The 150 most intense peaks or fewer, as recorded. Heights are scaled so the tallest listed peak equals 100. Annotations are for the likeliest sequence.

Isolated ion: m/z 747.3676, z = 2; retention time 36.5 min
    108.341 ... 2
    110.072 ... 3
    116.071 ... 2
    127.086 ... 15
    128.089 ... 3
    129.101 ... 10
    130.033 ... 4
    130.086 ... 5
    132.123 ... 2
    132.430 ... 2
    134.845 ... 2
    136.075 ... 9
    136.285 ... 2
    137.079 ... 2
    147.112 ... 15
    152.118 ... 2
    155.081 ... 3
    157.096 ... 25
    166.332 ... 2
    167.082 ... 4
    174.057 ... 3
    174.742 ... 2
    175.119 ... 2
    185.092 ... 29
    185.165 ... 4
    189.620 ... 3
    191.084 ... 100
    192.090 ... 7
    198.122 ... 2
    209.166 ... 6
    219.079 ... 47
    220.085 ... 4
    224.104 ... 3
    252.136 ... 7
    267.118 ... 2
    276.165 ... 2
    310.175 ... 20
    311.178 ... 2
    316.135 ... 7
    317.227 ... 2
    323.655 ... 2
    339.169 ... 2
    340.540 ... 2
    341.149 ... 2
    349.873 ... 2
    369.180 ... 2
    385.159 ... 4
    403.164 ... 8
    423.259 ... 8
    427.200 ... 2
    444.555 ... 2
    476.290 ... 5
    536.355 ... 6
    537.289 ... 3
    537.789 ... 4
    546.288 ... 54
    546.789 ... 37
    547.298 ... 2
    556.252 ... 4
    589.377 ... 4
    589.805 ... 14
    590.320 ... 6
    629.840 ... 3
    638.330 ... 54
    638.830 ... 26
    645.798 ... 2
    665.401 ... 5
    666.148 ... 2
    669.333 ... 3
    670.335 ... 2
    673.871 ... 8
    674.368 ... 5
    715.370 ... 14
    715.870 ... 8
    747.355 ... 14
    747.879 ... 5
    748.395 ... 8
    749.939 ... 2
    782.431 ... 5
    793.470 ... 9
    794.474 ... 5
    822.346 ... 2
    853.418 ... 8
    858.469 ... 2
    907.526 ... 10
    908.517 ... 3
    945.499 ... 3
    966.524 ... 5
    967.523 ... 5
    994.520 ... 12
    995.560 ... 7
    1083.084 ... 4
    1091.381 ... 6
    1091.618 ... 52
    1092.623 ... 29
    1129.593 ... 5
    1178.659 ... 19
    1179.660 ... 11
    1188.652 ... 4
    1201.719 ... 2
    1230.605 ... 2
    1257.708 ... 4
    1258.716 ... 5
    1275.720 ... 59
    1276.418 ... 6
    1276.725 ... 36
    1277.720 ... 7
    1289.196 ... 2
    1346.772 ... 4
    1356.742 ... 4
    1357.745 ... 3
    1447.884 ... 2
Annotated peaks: y1 147.112, y2 310.175, y3 423.259, y9 994.520, y10²⁺ 546.288, y11²⁺ 589.805, y12²⁺ 638.330, b2 219.079, b3 316.135, b4 403.164, y1-H2O 129.101, y1-NH3 130.086, y10-H2O²⁺ 537.289, b2-CH4SO 155.081, b3-CH4SO 252.136, a2 191.084, prec-CH4SO²⁺ 715.370, internal-PS-CO 157.096, internal-PS-H2O 167.082, internal-PS 185.092, imm(Y) 136.075, imm(Y) iso1 137.079, a2 iso1 192.090, y2 iso1 311.178, y10-H2O²⁺ iso1 537.789, y10²⁺ iso1 546.789, y12²⁺ iso1 638.830, prec-CH4SO²⁺ iso1 715.870
Shortlist:
1. M(ox)APSPSNGAELLYK (99%)
Theoretical neutral mass: 1492.7232 Da | Precursor mass error: -1.7 ppm | Explained intensity: 51% | Bond coverage: 7 of 13 | Source protein: Receptor expression-enhancing protein 5 (REEP5, Q00765) | Location: 125-138 | Measured neutral mass: 1492.721 Da

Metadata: Sample from Homo sapiens. Precursors were fragmented using HCD.